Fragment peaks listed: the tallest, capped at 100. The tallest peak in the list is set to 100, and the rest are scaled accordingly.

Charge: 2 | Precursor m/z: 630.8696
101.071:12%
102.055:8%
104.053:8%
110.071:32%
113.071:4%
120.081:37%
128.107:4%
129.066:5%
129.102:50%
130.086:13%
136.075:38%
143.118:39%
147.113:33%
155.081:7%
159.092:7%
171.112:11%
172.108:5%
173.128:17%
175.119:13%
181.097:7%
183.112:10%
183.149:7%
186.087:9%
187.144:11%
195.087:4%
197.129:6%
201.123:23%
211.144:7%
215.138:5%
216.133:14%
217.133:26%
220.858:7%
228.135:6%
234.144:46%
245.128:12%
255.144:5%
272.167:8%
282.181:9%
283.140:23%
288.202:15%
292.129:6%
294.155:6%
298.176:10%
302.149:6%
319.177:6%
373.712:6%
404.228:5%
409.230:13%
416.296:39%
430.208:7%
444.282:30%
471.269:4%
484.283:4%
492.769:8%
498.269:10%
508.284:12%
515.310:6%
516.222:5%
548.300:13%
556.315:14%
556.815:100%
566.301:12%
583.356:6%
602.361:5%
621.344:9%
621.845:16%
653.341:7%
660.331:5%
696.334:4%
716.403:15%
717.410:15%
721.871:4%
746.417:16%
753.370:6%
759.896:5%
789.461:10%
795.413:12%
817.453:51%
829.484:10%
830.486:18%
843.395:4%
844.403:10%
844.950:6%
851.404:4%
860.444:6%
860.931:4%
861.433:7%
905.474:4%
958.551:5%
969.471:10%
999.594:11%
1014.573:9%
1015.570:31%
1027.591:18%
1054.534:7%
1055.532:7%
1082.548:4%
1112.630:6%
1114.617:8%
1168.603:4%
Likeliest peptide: REVVVYAPLSK
ID confidence: near certain, 99%
Modified residues: none
Share of listed intensity explained: 31%
Cleavages seen: 6 of 10
Protein match: Lymphoid-specific helicase (HELLS, Q9NRZ9)
Protein's organism: Homo sapiens
Observed mass: 1259.725 Da
Order not fixed by the main ion series: R1-V4, P8-L9
Interpreted peaks: 817.453 b7, 129.102 y1-H2O, 234.144 y2, 136.075 Y immonium, 147.113 y1, 444.282 y4, 1027.591 b9, 746.417 b6, 216.133 y2-H2O, 130.086 y1-NH3, 409.230 b7²⁺, 999.594 a9, 298.176 internal PLS, 789.461 a7, 282.181 internal APL, 102.055 E immonium, 1114.617 b10, 583.356 b5, 373.712 b6²⁺, 958.551 y9-NH3, 484.283 b4
Probably mixed in: FPGQLNADLRK/2 at m/z 629.85, with 245.128 b2, 302.149 b3, 416.296 y3, 430.208 b4, 602.361 y5, 716.403 y6, 829.484 y7, 843.395 b8

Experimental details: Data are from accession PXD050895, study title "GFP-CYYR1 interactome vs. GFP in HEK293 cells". The biological material was derived from Homo sapiens. Conditions of this sample: strain: HEK293; material: cell lysate; extract: GFP-Trap affinity pull-down. Protease used: trypsin. Mass spectrometer: Q Exactive HF-X. Fragmentation method: HCD.